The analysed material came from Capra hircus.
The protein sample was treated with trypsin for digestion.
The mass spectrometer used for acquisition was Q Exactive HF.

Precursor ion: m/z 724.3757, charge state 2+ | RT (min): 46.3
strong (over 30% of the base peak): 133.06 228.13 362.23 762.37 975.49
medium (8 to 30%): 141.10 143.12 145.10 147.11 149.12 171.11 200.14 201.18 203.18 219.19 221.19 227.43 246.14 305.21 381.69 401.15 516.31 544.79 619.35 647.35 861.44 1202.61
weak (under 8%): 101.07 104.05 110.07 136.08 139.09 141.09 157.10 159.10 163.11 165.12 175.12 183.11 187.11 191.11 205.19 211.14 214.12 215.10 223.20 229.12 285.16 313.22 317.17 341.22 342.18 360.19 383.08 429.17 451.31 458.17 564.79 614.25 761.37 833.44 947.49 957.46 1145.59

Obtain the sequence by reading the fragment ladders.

A precursor at m/z 724.3757 with charge 2+ means a neutral mass of 1446.737 Da.

y ions, from the C-terminus, starting at water plus a proton (19.018):
y1 133.06: +114.04 = N
y2 246.14: +113.08 = L/I
y? 360.19: +114.05 = maybe N, or G + G
Last y -> MH+ (whole peptide): 1087.55 = a gap of unknown composition

b-ion ladder, read starting at the N-terminus, from a single proton (1.007):
b1 362.23: +361.22 = G with the terminal +304.21
b3 516.31: +154.08 = possibly G + P
b4 647.35: +131.04 = M
b5 762.37: +115.02 = D
b6 861.44: +99.07 = V
b7 975.49: +114.05 = N
b9 1145.59: +170.10 = possibly A + V, or G + L/I
b10 1202.61: +57.02 = G
Mass difference, last b ion to MH+ minus H2O: 227.12 = possibly A + R, or L/I + N, or Q + V

Between the cleavages of b 975.49 and y 360.19, by the precursor mass: 113.07 = L/I
Between the cleavages of b 1145.59 and y 360.19, by the precursor mass: 57.03 = G

Sequence with mass gaps: (itraq8)-G[154.08 Da]MDVNLGGLN. L = Leu or Ile.

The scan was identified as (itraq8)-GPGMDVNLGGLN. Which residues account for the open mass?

154.08: PG, 154.074 by calculation
Its calculated mass is 1446.744 Da, and the precursor gives 1446.737.

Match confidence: 99%
Ion assignments:
mz,ion
133.06,y1
246.14,y2
360.19,y4
362.23,b1
516.31,b3
647.35,b4
762.37,b5
861.44,b6
975.49,b7
1145.59,b9
1202.61,b10
228.13,y2-H2O
229.12,y2-NH3
285.16,y3-H2O
342.18,y4-H2O
619.35,a4
947.49,a7
143.12,internal-LG-CO
171.11,internal-LG
187.11,internal-DV-CO
214.12,internal-VN
215.10,internal-DV
341.22,internal-LGGL
401.15,internal-PGMD
104.05,imm M
305.21,intact tag